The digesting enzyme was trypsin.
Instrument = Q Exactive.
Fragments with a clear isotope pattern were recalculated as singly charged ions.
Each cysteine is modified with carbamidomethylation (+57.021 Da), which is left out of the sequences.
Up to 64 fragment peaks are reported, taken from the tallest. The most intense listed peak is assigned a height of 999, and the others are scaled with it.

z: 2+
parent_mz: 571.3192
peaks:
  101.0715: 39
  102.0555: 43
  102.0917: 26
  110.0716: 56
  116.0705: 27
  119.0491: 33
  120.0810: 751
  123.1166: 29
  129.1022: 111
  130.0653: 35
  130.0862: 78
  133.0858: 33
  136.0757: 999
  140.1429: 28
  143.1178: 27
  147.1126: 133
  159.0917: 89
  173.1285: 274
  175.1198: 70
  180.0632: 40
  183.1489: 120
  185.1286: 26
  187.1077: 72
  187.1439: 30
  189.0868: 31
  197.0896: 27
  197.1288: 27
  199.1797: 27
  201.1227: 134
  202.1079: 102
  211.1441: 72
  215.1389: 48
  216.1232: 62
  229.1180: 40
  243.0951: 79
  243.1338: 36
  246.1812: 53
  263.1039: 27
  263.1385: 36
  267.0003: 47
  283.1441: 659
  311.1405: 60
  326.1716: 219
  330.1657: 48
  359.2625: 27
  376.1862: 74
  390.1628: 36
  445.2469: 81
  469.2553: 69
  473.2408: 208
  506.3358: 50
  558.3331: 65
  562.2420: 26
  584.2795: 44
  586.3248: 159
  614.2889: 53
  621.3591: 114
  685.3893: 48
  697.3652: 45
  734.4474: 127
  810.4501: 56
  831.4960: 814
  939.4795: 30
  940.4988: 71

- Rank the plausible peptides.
  1. YFPLDFLVK, confident

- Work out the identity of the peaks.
  147.1126,y1
246.1812,y2
359.2625,y3
506.3358,y4
621.3591,y5
734.4474,y6
831.4960,y7
311.1405,b2
129.1022,y1-18
130.0862,y1-17
283.1441,a2
183.1489,PL-28 internal
201.1227,LD-28 internal
211.1441,PL internal
229.1180,LD internal
263.1039,DF internal
326.1716,PLD internal
376.1862,LDF internal
473.2408,FPLD internal
586.3248,PLDFL internal
685.3893,PLDFLV internal
120.0810,immonium F
136.0757,immonium Y